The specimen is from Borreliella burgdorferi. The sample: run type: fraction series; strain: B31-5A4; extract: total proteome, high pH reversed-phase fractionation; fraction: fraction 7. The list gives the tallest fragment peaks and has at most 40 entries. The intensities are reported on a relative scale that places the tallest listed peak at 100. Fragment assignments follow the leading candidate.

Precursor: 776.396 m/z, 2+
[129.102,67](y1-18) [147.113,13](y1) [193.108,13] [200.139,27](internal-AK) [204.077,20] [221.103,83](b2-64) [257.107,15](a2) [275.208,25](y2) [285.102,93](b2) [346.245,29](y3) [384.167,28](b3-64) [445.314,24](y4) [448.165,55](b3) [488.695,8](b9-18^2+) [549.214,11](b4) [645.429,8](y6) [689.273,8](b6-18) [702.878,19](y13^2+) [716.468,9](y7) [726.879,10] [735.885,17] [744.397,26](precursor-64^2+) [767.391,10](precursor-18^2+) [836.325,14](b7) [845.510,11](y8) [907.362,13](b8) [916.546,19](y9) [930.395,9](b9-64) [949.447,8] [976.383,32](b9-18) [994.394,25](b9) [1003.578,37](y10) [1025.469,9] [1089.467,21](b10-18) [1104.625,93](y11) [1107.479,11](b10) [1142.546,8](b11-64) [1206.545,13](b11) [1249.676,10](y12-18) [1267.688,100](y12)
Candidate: M(ox)HYTSAEASIVAKK
Est. probability: 99%
Formula: C67H110N18O22S
Theoretical neutral mass: 1550.7763 Da
Cleavages seen: 13 of 13
Precursor neutral mass: 1550.777 Da